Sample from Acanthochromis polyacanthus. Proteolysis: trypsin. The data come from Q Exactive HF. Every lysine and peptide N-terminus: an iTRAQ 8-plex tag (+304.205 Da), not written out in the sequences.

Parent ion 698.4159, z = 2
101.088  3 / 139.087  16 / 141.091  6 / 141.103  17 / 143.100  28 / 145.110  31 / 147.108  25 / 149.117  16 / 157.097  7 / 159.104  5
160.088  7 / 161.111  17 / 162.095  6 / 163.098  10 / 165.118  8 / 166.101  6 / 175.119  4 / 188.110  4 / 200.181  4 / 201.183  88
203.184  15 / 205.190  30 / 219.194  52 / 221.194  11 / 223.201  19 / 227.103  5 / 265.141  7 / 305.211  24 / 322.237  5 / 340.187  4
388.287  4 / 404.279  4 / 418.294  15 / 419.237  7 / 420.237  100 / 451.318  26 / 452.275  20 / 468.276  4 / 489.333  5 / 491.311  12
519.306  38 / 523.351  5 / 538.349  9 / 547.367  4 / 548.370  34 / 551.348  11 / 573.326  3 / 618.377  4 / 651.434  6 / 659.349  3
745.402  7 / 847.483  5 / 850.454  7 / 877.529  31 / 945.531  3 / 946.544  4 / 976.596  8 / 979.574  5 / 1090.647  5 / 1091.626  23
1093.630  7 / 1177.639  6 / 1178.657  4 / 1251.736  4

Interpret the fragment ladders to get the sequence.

The neutral mass of the precursor (m/z 698.4159, 2+) is 1394.817 Da.

From the C-terminus, the y series, with water plus one proton (19.018) as its origin:
y1 451.318: +432.300 = K(+304.21)
y2 538.349: +87.031 = S
y3 651.434: +113.085 = L/I
y5 877.529: +226.095 = a gap that fits E + P (order open)
y6 976.596: +99.067 = V
Intact peptide (MH+) less the final y ion: 419.23 = D with the terminal +304.21

Series: b; read from: N-terminus; start: a proton (1.007):
b1 420.237: +419.230 = D with the terminal +304.21
b2 519.306: +99.069 = V
b4 745.402: +226.096 = a gap that fits E + P (order open)
MH+ - H2O - last b ion: 632.41 = a gap, left open

From these steps alone: DV<226.096>LSK. L is written for L/I.

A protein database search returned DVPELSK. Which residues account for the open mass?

The gap of 226.096 is PE, calculated 226.095.
The peptide's calculated mass is 1394.823 Da.

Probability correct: 0.99
Interpreted peaks:
305.211	whole tag
340.187	int. PEL
420.237	b1
451.318	y1
491.311	a2
519.306	b2
538.349	y2
651.434	y3
745.402	b4
877.529	y5
976.596	y6